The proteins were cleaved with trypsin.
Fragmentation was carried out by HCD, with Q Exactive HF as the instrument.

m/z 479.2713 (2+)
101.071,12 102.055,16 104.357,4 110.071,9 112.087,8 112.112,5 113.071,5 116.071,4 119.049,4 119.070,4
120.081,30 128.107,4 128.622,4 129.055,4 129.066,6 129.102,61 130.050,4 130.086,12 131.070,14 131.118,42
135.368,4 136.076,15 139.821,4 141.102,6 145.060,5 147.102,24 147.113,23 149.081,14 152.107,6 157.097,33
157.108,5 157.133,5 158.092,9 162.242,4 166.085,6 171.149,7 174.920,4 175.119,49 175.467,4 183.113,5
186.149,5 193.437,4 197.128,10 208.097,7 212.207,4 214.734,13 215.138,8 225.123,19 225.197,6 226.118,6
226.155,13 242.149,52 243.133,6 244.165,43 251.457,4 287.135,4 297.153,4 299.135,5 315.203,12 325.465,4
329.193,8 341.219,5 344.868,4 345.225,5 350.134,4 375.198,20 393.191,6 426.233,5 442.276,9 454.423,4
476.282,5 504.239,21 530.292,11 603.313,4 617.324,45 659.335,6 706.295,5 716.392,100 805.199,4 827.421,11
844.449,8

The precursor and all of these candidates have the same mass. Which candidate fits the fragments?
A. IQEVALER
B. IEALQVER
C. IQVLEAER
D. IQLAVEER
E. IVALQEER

C.

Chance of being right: 0.99
Fragment annotation: 716.39 (y6) | 242.15 (b2) | 175.12 (y1) | 617.32 (y5) | 504.24 (y4) | 375.20 (y3) | 225.12 (b2-NH3) | 102.06 (imm. E) | 101.07 (imm. Q) | 827.42 (y7-NH3) | 158.09 (y1-NH3) | 844.45 (y7) | 112.09 (imm. R-NH3) | 157.11 (y1-H2O) | 341.22 (b3) | 287.14 (y2-NH3)